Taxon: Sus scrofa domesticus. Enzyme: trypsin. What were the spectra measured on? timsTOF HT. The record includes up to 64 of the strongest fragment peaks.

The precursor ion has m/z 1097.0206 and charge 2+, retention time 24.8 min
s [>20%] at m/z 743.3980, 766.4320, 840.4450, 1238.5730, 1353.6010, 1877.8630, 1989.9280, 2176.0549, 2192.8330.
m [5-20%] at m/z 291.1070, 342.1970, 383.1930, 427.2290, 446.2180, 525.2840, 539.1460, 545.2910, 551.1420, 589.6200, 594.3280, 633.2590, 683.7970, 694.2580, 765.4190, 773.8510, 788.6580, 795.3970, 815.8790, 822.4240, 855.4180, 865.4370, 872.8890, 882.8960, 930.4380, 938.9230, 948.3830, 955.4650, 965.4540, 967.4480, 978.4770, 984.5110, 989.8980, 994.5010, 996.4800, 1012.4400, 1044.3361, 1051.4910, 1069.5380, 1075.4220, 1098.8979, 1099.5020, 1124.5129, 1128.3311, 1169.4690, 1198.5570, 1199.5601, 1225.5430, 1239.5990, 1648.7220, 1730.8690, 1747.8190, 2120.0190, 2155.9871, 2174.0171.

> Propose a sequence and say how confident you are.
1. ALPPNTSNAEENDPPTVELQG (confidence 99%)

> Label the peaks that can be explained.
446.2180 -> y4 | 545.2910 -> y5 | 743.3980 -> y7 | 840.4450 -> y8 | 955.4650 -> y9 | 1198.5570 -> y11 | 594.3280 -> b6 | 795.3970 -> b8 | 1124.5129 -> b11 | 1238.5730 -> b12 | 1353.6010 -> b13 | 1648.7220 -> b16 | 1747.8190 -> b17 | 1989.9280 -> b19 | 822.4240 -> y8-H2O | 1051.4910 -> y10-H2O | 1199.5601 -> y11 M+1

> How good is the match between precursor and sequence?
Theoretical m/z 1097.0189; mass error +1.5 ppm.

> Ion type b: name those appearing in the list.
b6, b8, b11, b12, b13, b16, b17 and b19.

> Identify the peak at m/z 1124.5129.
The ion at m/z 1124.5129 is b11, corresponding to the first 11 residues (ALPPNTSNAEE), charge 1+.